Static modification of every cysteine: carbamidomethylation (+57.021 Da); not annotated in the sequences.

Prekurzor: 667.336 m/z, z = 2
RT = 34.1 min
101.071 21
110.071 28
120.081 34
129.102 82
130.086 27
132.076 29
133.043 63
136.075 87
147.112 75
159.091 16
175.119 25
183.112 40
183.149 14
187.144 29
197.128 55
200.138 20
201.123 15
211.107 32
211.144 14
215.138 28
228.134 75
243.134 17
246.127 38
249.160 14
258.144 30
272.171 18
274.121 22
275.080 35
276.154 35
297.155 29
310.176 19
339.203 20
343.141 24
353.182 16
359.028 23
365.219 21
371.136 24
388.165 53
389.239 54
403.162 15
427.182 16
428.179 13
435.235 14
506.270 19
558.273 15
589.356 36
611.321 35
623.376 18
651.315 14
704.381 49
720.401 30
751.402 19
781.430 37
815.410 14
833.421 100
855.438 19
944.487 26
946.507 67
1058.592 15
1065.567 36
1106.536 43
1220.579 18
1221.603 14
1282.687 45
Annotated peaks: 129.102 y1-H2O, 130.086 y1-NH3, 133.043 imm(C(cam)), 147.112 y1, 200.138 a2, 211.107 b2-NH3, 228.134 b2, 258.144 y2-H2O, 276.154 y2, 371.136 b3-NH3, 388.165 b3, 389.239 y3, 403.162 int CLE, 589.356 y5, 704.381 y6, 815.410 y7-H2O, 833.421 y7, 946.507 y8, 1106.536 y9, 1220.579 y10
Peptide matches:
  INCLEDSILEK 99%
Modified residues: only the fixed ones
Molecular formula: C56H96N14O21S
Taxon: Homo sapiens
Order not fixed by the main ion series: S7-I8
Likely co-fragmented peptide: ITAPTHVPLQYIGPNQPR (3+, m/z 668.03): 175.119 y1, 215.138 b2, 272.171 y2, 611.321 y5, 720.401 b7, 781.430 y7, 944.487 y8, 1058.592 b10, 1282.687 y11

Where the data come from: organism=Homo sapiens. Recorded for this sample: run type: fraction series; strain: MHCC97H; material: cells; health: hepatocellular carcinoma; method: Q Exactive, data-dependent LC-MS/MS. Precursor fragmentation: HCD.